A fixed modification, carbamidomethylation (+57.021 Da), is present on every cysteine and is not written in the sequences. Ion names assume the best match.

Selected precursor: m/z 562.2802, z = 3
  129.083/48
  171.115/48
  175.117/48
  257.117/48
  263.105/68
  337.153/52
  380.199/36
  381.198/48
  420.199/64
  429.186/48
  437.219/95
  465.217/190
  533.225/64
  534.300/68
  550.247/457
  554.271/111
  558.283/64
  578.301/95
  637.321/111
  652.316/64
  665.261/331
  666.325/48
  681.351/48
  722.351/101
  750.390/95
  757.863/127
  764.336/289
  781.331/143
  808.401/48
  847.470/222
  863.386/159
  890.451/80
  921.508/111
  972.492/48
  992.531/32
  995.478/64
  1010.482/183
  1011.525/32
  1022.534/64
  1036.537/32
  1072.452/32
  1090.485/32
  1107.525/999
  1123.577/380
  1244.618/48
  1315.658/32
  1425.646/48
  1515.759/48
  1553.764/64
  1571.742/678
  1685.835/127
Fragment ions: y(1) (175.117), y(4) (550.247), y(5) (665.261), y(6) (764.336), y(8) (1010.482), y(9) (1107.525), y(9)++ (554.271), y(12)++ (722.351), y(13)++ (757.863), y(14) (1571.742), b(2) (171.115), b(6) (578.301), b(9) (921.508), y(9)-NH3 (1090.485), y(12)-H2O (1425.646)
Call: LGAQAHPFVVDCSQR
Posterior probability: 99%
Alternative assignments: none close
PTMs: only the fixed ones
Formula: C72H113N23O22S
Calculated monoisotopic mass: 1683.8151 Da
Matched intensity: 56%
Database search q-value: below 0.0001
From protein: Estradiol 17-beta-dehydrogenase 11 (Hsd17b11, Q9EQ06)
Taxon: Mus musculus

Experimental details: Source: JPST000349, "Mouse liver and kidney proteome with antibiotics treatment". The material is from Mus musculus. Enzyme: trypsin. Acquired on TripleTOF 5600.